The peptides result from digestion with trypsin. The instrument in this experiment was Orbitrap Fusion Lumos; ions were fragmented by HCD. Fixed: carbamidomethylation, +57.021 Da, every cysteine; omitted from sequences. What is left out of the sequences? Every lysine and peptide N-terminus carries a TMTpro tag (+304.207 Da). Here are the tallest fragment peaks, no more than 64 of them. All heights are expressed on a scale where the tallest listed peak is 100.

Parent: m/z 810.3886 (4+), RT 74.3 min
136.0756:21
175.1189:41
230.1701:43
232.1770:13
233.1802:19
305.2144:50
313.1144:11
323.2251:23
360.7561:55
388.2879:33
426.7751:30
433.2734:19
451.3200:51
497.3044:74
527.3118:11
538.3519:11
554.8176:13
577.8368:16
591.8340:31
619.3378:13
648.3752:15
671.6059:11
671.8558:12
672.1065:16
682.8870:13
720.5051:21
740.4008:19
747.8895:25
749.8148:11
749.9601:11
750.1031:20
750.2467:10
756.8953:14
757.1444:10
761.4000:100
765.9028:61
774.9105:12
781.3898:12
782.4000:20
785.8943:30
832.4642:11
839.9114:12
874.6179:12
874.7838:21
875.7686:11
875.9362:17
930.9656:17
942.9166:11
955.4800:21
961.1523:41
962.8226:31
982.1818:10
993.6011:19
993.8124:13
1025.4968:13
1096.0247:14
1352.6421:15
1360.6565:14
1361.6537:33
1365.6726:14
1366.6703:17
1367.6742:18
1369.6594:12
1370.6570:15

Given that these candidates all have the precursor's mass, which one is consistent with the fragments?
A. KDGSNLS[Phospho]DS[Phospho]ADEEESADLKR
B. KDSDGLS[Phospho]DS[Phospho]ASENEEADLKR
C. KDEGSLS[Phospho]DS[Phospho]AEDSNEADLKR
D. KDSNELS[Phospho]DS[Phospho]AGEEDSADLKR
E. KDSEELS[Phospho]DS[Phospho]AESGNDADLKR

D. How many b and y ions does each candidate match? 6 for A, 5 for B, 4 for C, 12 for D and 5 for E.

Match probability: 99%
Assignments:
175.1189	y1
305.2144	intact tag
360.7561	y3(2+)
426.7751	b2(2+)
497.3044	y6(2+)
527.3118	b4(2+)
554.8176	y7(2+)
591.8340	b5(2+)
619.3378	y8(2+)
648.3752	b6(2+)
682.8870	b7-H3PO4(2+)
720.5051	y3
740.4008	b8-H3PO4(2+)
747.8895	y11(2+)
782.4000	y12-H3PO4(2+)
785.8943	precursor-H3PO4(4+)
839.9114	y13-H3PO4(2+)
993.6011	y6